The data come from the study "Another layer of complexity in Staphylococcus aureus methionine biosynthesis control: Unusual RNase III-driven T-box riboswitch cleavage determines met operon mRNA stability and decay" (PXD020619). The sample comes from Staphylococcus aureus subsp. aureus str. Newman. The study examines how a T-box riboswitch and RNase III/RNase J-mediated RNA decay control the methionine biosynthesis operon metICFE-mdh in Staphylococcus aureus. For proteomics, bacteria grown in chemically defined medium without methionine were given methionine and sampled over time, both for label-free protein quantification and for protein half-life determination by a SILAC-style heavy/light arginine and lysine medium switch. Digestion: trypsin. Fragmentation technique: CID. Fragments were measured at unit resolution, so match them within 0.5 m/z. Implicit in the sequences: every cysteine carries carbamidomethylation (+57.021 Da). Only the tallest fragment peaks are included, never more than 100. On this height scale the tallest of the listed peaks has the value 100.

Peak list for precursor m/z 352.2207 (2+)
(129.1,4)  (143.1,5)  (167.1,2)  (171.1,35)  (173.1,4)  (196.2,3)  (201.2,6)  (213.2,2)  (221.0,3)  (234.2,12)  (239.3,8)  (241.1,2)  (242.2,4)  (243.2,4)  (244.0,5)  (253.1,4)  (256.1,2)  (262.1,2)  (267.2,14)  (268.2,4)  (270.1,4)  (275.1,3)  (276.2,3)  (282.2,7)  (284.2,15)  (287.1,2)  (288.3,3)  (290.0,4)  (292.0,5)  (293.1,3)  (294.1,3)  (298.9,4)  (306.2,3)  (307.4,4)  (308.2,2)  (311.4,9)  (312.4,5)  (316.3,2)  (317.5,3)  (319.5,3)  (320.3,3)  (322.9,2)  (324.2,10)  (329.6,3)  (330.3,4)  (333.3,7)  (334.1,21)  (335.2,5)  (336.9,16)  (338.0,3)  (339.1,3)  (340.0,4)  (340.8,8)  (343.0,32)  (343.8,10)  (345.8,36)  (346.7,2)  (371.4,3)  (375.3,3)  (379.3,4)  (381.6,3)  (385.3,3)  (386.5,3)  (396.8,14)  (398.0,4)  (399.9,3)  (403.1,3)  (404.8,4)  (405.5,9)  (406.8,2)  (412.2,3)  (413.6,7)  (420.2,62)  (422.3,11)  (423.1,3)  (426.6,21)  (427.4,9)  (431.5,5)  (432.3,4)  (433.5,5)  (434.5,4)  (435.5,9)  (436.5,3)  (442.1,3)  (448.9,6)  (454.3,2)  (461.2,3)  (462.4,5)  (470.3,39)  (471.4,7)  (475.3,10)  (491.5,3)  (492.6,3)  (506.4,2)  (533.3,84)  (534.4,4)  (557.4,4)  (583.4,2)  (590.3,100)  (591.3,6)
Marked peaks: 143.1 -> a2; 171.1 -> b2; 234.2 -> y2; 267.2 -> y5++; 284.2 -> b3; 333.3 -> y3; 343.0 -> precursor-H2O++; 420.2 -> y4; 470.3 -> b5; 471.4 -> b5 13C; 533.3 -> y5; 534.4 -> y5 13C; 557.4 -> b6; 590.3 -> y6; 591.3 -> y6 13C
Suggested sequence: LGISVSK
Posterior probability: 99%
Alternative assignments: none
Chemical formula: C31H58N8O10; Precursor error: -1.1 ppm; Bond coverage: 6 of 6; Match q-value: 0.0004; Protein: Ribonuclease P protein component (rnpA, P0A0H5); Position in protein: 45-51; Organism: Staphylococcus aureus; Precursor neutral mass: 702.427 Da; Residues whose order the peaks leave open: none